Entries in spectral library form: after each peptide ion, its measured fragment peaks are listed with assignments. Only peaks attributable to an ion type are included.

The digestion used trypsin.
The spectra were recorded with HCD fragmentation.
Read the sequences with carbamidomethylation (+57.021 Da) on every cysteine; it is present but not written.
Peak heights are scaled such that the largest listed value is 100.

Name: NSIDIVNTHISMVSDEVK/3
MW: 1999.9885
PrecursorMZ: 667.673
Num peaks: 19
174.09 92 a2
184.07 28 b2-H2O
202.08 100 b2
246.18 42 y2
297.16 41 b3-H2O
315.17 43 b3
328.19 18 int. DIV
572.79 21 y10^2+
577.28 27 y5
658.35 78 y6-H2O
680.33 47 y12^2+
729.87 60 y13^2+
786.42 25 y14^2+
843.92 72 y15^2+
894.42 98 y8
1007.51 64 y9
1144.57 38 y10
1245.62 20 y11
1359.66 28 y12
Probability: 0.99

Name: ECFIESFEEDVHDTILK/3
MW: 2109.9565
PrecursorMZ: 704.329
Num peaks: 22
260.20 53 y2
262.08 15 a2
272.07 100 b2-H2O
290.08 77 b2
373.28 20 y3
419.14 77 b3-H2O
437.15 24 b3
474.33 20 y4
589.36 22 y5
599.81 16 y10^2+
673.34 22 y11^2+
716.85 47 y12^2+
726.42 66 y6
772.36 43 y13-H2O^2+
781.38 41 y13^2+
825.49 28 y7
940.51 29 y8
1069.55 59 y9
1198.59 49 y10
1345.67 17 y11
1346.67 19 y11 iso1
1432.70 34 y12
Probability: 0.99

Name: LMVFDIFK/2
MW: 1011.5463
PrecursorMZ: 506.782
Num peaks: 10
120.08 100 imm(F)
129.10 24 y1-H2O
147.11 19 y1
217.14 67 a2
245.13 29 b2
294.18 35 y2
362.17 32 int. VFD
522.29 15 y4
768.44 39 y6
899.49 13 y7
Probability: 0.99

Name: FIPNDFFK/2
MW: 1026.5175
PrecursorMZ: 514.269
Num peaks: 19
120.08 100 imm(F)
129.10 23 y1-H2O
130.09 16 y1-NH3
147.11 26 y1
212.10 8 int. PN
230.08 5 int. ND
233.17 80 a2
261.16 8 b2
294.18 6 y2
327.13 27 int. PND
375.68 4 y6-NH3^2+
377.15 6 int. NDF
384.19 20 y6^2+
441.25 7 y3
474.20 19 int. PNDF
556.28 7 y4
621.27 5 int. PNDFF
670.32 13 y5
767.38 58 y6
Probability: 0.99

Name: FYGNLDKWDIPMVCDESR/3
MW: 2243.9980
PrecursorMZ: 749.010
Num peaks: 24
159.09 24 imm(W)
175.12 7 y1
201.10 17 int. PM-CO
228.13 7 int. NL
229.10 20 int. PM
244.13 8 int. DK
262.15 11 y2
283.14 41 a2
311.14 9 b2
391.20 13 y3
497.21 35 y8^2+
506.22 8 y4
545.24 6 y9-NH3^2+
666.25 39 y5
710.32 6 b6
765.32 43 y6
896.36 31 y7
976.40 7 y8-NH3
993.42 100 y8
1106.51 7 y9
1139.51 34 b9
1221.54 7 y10
1252.61 13 b10
1407.61 7 y11
Probability: 0.99